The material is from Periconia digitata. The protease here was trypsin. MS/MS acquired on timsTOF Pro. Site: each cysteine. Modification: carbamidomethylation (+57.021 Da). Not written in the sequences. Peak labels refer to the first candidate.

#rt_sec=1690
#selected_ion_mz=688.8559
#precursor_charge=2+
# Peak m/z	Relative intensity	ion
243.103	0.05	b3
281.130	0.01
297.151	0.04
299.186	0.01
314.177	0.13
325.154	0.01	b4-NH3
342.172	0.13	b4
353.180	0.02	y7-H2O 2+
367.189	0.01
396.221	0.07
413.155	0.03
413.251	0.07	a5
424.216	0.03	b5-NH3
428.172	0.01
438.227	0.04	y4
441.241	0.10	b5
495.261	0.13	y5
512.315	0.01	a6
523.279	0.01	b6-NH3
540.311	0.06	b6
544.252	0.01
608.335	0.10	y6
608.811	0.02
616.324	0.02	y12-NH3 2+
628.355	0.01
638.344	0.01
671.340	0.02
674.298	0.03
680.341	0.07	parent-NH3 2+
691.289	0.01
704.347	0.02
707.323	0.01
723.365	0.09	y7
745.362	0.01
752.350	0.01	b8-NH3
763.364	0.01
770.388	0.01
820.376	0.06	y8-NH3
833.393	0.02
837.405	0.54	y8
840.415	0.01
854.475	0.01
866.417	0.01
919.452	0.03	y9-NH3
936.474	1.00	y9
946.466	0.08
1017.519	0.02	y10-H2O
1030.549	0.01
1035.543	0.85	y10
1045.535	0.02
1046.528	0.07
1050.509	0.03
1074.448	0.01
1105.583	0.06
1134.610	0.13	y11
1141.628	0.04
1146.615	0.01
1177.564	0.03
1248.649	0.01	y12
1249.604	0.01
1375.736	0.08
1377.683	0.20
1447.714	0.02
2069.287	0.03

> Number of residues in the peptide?
It has 14 residues.

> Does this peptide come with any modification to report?
No, none to report.

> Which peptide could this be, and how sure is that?
1. GANVVVNDLGGSFK: near certain

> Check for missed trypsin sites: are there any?
No, none.

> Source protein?
Peroxisomal hydratase-dehydrogenase-epimerase (PDIGIT_LOCUS10163, A0A9W4XTI1), residues 34 to 47.